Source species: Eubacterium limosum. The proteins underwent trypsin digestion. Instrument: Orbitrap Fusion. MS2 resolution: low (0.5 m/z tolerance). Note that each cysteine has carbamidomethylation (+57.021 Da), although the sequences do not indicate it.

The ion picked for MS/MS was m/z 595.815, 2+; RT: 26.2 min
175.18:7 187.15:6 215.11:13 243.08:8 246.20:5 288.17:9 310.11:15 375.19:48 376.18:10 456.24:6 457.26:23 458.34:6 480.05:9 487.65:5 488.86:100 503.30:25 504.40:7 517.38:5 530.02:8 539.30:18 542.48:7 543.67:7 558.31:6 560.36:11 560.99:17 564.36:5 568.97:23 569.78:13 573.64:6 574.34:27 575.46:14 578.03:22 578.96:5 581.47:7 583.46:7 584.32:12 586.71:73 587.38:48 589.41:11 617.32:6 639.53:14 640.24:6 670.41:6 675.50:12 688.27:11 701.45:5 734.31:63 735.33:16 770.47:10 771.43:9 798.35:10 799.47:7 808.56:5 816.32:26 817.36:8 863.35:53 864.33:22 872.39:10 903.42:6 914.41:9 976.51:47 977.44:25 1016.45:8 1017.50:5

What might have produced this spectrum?
#1 LTLECAQSIR: 0.99

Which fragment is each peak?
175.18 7 y_1
187.15 6 a_2
215.11 13 b_2
243.08 8 unassigned
246.20 5 unassigned
288.17 9 y_2
310.11 15 b_3-H2O
375.19 48 y_3
376.18 10 y_3 isotope
456.24 6 unassigned
457.26 23 b_4
458.34 6 b_4 isotope
480.05 9 unassigned
487.65 5 unassigned
488.86 100 y_8++
503.30 25 y_4
504.40 7 y_4 isotope
517.38 5 unassigned
530.02 8 unassigned
539.30 18 y_9++
542.48 7 unassigned
543.67 7 unassigned
558.31 6 unassigned
560.36 11 unassigned
560.99 17 unassigned
564.36 5 unassigned
568.97 23 unassigned
569.78 13 unassigned
573.64 6 unassigned
574.34 27 y_5
575.46 14 unassigned
578.03 22 unassigned
578.96 5 unassigned
581.47 7 unassigned
583.46 7 unassigned
584.32 12 unassigned
586.71 73 prec-H2O++
587.38 48 unassigned
589.41 11 unassigned
617.32 6 b_5
639.53 14 unassigned
640.24 6 unassigned
670.41 6 b_6-H2O
675.50 12 unassigned
688.27 11 b_6
701.45 5 unassigned
734.31 63 y_6
735.33 16 y_6 isotope
770.47 10 unassigned
771.43 9 unassigned
798.35 10 b_7-H2O
799.47 7 unassigned
808.56 5 unassigned
816.32 26 b_7
817.36 8 b_7 isotope
863.35 53 y_7
864.33 22 y_7 isotope
872.39 10 unassigned
903.42 6 b_8
914.41 9 unassigned
976.51 47 y_8
977.44 25 y_8 isotope
1016.45 8 b_9
1017.50 5 b_9 isotope

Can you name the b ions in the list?
b2, b4, b5, b6, b7, b8 and b9.

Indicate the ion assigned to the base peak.
You are looking at y_8++ at m/z 488.86, which corresponds to the last 8 residues (LECAQSIR), charge 2+.